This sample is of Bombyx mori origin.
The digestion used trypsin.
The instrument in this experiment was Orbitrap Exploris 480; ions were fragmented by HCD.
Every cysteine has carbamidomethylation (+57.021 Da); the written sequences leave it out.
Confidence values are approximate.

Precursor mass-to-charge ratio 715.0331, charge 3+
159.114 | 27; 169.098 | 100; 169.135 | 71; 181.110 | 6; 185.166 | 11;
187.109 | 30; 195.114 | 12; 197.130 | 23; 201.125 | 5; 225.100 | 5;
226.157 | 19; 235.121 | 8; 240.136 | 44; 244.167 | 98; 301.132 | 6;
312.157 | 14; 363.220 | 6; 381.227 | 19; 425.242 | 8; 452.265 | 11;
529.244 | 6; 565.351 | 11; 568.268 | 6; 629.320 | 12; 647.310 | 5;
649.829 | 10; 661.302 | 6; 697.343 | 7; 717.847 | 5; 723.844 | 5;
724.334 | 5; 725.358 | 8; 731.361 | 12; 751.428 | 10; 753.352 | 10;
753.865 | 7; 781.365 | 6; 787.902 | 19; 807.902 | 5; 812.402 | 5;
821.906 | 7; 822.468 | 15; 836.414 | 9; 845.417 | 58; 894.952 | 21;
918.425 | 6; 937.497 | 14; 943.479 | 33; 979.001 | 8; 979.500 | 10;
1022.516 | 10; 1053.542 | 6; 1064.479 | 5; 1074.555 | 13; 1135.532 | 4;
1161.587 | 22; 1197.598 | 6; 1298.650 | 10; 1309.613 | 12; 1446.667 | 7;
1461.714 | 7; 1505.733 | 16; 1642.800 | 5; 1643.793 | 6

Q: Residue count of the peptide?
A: 19 residues long.

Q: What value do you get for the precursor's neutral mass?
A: The expression (m/z − 1.00728) × 3 evaluates to 2142.077 Da.

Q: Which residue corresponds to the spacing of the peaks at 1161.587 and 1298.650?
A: With a residue mass of 137.059, histidine (H) matches the gap of 137.063.

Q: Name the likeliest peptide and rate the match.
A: VSAPVN[Deamidated]LYHSHDAWLAHPK [very high]

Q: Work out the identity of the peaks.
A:
159.114 → a2
169.098 → b2-H2O
169.135 → int(PV-CO)
187.109 → b2
197.130 → int(PV)
225.100 → int(HS)
226.157 → y2-H2O
235.121 → int(HP)
240.136 → b3-H2O
244.167 → y2
301.132 → int(YH)
312.157 → int(PVN[Deamidated])
363.220 → y3-H2O
381.227 → y3
425.242 → int(PVN[Deamidated]L)
452.265 → y4
529.244 → int(N[Deamidated]LYH)
565.351 → y5
629.320 → y16(3+)
649.829 → y11(2+)
731.361 → y12(2+)
751.428 → y6
781.365 → b14-NH3(2+)
787.902 → y13(2+)
822.468 → y7
836.414 → y14-H2O(2+)
845.417 → y14(2+)
894.952 → y15(2+)
937.497 → y8
943.479 → y16(2+)
979.001 → y17(2+)
979.500 → y17(2+) M+1
1022.516 → y18(2+)
1074.555 → y9
1161.587 → y10
1298.650 → y11
1461.714 → y12